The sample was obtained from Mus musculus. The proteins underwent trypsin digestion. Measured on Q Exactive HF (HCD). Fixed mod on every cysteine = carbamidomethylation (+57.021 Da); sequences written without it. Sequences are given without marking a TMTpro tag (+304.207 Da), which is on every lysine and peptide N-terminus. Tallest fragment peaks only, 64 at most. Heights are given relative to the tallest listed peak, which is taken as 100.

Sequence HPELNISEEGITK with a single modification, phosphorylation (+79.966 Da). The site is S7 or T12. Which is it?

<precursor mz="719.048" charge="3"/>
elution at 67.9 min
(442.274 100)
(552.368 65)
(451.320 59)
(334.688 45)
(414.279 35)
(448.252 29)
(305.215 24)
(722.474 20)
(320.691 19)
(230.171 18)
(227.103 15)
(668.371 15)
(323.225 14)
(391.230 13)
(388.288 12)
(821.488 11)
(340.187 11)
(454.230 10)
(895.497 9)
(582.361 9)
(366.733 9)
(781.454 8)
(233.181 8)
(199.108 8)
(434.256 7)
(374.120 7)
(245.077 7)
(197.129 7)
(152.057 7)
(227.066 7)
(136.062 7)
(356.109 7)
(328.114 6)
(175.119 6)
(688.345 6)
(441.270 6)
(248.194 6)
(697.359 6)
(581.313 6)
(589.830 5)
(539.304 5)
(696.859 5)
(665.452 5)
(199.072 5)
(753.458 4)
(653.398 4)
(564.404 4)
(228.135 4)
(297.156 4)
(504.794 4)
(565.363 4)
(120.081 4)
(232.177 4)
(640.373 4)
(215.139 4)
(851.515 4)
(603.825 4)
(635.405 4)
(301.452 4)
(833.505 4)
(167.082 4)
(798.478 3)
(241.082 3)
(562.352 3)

The site is S7, that is, HPELNIS[Phospho]EEGITK. S7 accounts for y2 at 552.368, y3 at 665.452 and y4 at 722.474, which T12 cannot do.

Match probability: 99%
Fragment assignments: 197.129 is int. IT-H2O | 199.108 is int. PE-CO | 215.139 is int. IT | 227.103 is int. PE | 228.135 is int. LN | 305.215 is cleaved tag | 334.688 is b3++ | 340.187 is int. PEL | 391.230 is b4++ | 414.279 is a1 | 442.274 is b1 | 448.252 is b5++ | 451.320 is y1 | 454.230 is int. PELN | 504.794 is b6++ | 539.304 is b7-H3PO4++ | 552.368 is y2 | 603.825 is b8-H3PO4++ | 640.373 is a3 | 665.452 is y3 | 668.371 is b3 | 696.859 is b10-H3PO4++ | 697.359 is b10-H3PO4++ isotope | 722.474 is y4 | 753.458 is a4 | 781.454 is b4 | 833.505 is y5-H2O | 851.515 is y5 | 895.497 is b5